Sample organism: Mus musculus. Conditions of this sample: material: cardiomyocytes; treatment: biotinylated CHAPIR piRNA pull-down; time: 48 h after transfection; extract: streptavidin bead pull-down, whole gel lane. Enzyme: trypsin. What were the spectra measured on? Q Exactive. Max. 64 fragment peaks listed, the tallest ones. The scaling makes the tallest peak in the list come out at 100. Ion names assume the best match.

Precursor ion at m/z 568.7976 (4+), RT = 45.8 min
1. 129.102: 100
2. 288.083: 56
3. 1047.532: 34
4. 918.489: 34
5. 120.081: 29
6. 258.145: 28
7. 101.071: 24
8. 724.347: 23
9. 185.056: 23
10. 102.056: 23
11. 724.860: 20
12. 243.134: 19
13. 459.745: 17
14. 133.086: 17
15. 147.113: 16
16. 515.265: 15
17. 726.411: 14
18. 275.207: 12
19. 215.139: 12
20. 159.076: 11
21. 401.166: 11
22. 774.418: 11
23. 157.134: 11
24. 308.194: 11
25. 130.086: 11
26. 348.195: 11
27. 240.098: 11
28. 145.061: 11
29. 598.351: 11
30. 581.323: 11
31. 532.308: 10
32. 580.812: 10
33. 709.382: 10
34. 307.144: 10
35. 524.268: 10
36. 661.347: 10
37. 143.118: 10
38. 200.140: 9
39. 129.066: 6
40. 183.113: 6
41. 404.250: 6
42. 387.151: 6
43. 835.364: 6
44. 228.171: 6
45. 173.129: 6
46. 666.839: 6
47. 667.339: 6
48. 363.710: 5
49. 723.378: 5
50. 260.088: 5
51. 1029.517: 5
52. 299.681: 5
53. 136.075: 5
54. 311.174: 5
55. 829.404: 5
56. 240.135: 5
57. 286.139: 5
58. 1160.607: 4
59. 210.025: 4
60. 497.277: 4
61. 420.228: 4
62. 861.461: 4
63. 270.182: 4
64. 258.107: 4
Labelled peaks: 147.113 = y1+ +K | 275.207 = y2+ +K | 404.250 = y3+ +E | 532.308 = y4+ +Q | 661.347 = y5+ +E | 861.461 = y7+ +SL | 918.489 = y8+ +G | 459.745 = y8++ | 1047.532 = y9+ +E | 524.268 = y9++ | 1160.607 = y10+ +L | 580.812 = y10++ | 666.839 = y11++ +D[+57.0215] | 724.347 = y12++ +D | 228.171 = b2+ +VK | 598.351 = b5+ +LEQ | 299.681 = b5++ | 726.411 = b6+ +Q | 363.710 = b6++ | 129.102 = y1-H2O+ | 130.086 = y1-NH3+ | 258.145 = y4-NH3++ | 1029.517 = y9-H2O+ | 515.265 = y9-H2O++ | 829.404 = y14-NH3++ | 581.323 = b5-NH3+ | 709.382 = b6-NH3+ | 387.151 = internal VDD[+57.0215] | 401.166 = internal DD[+57.0215]L | 101.071 = immonium Q | 102.056 = immonium E | 667.339 = y11++ M+1
Best candidate: VKLEQQVDD[+57.0215]LEGSLEQEKK [leaning]; alternatively VKLEQQVD[+57.0215]DLEGSLEQEKK [doubtful]
The peaks do not settle the modification site.
Precursor neutral mass: 2271.161 Da